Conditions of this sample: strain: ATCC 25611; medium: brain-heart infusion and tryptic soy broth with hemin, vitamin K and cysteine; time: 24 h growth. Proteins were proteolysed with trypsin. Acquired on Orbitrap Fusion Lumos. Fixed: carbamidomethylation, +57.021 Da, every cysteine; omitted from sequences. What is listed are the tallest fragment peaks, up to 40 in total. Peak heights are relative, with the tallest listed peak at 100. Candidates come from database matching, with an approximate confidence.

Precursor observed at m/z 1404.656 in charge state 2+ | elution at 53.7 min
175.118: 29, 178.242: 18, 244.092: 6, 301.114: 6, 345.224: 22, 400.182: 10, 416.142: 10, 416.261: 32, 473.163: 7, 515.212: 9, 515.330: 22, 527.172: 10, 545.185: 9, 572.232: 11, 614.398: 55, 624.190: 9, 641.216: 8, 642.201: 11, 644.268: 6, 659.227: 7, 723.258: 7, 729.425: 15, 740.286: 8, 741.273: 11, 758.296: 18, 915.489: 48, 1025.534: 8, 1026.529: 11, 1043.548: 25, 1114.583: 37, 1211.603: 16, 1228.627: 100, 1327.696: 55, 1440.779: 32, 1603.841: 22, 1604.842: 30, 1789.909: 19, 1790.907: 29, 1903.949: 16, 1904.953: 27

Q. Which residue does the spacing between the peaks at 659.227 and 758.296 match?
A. Measured gap 99.069 versus residue mass 99.068: a match to valine (V).

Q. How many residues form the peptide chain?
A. 27 residues in total.

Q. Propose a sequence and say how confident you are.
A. DAGN(deam)GENVFNGEYLVNAQGEDVVAGIR, fairly confident

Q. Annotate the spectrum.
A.
175.118: y1
244.092: b3
301.114: int. GEN
345.224: y3
400.182: int. GENV
416.142: b5
416.261: y4
515.330: y5
527.172: b6-H2O
545.185: b6
614.398: y6
641.216: b7-H2O
642.201: b7-NH3
659.227: b7
729.425: y7
740.286: b8-H2O
741.273: b8-NH3
758.296: b8
915.489: y9
1025.534: y10-H2O
1026.529: y10-NH3
1043.548: y10
1114.583: y11
1211.603: y12-NH3
1228.627: y12
1327.696: y13
1440.779: y14
1603.841: y15
1604.842: y15 13C
1789.909: y17
1790.907: y17 13C
1903.949: y18
1904.953: y18 13C